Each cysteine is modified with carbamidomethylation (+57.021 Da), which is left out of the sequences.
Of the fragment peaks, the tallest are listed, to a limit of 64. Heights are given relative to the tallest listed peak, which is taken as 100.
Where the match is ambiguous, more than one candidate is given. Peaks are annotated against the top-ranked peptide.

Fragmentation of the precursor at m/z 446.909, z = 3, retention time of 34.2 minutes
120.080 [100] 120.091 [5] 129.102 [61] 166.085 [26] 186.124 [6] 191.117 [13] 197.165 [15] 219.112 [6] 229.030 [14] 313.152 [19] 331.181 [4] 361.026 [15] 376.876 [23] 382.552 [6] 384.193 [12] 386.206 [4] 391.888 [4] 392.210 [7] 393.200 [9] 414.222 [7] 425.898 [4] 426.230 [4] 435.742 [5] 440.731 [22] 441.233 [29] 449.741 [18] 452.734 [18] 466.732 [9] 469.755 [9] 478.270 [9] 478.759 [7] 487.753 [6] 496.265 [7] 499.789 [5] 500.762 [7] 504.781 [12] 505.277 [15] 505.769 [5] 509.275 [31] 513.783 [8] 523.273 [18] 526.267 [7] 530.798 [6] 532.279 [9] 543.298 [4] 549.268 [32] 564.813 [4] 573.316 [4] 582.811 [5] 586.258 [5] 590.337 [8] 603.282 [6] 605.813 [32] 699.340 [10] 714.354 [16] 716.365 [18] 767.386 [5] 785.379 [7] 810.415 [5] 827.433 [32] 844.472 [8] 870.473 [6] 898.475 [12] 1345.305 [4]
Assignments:
y1	166.085
y2	313.152
y3	384.193
y10^2	549.268
y11^2	605.813
b8	827.433
b8^2	414.222
b9^2	478.270
b10^2	513.783
b8-17	810.415
b9-17^2	469.755
b10-18^2	504.781
b10-17^2	505.277
precursor-17^3	441.233
internal-GK	186.124
internal-AF-28	191.117
internal-AF	219.112
immonium F	120.080
Suggested sequence: KIARDEGGKAFF
Probability: 99%
Also possible: n/a
PTMs: none
Share of listed intensity explained: 44%
Backbone bonds with an ion: 6 of 11
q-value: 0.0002
Protein: ADP/ATP translocase 2 (SLC25A5, P05141)
Position in protein: 260-271
Organism: Homo sapiens

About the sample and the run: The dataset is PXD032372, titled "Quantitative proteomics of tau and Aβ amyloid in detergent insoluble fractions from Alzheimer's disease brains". The sample comes from Homo sapiens. Experimental condition: material: frontal cortex; clinical group: Alzheimer's disease. Proteolysis was carried out with Lys-N. Measured on Orbitrap Eclipse (HCD).